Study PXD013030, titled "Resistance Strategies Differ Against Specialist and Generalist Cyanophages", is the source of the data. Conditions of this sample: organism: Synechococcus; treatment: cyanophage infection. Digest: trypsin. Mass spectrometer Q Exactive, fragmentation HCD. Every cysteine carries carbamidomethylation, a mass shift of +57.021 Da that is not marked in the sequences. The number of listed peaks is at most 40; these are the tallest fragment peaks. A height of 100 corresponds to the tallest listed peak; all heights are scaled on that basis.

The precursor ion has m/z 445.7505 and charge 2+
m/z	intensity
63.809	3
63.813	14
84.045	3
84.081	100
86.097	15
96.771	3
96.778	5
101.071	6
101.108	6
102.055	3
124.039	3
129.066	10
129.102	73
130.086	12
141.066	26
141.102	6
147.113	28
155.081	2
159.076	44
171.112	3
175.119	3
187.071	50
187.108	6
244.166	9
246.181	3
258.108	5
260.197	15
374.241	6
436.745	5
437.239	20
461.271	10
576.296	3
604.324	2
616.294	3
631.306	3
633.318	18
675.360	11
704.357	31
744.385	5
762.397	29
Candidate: KSATENIK
Confidence in the match: 0.65
Other candidates: KSATENLK (confidence 0.35)
These differ only by I and L, which have the same mass.
Precursor neutral mass: 889.486 Da
Peak annotations for the first candidate:
84.045	immonium E-H2O
84.081	immonium K-NH3
86.097	immonium L/I
101.108	a1
102.055	immonium E
129.102	y1-H2O
130.086	y1-NH3
147.113	y1
260.197	y2
374.241	y3
436.745	precursor-H2O(2+)
437.239	precursor-NH3(2+)
604.324	y5
631.306	b6
675.360	y6
744.385	b7
762.397	y7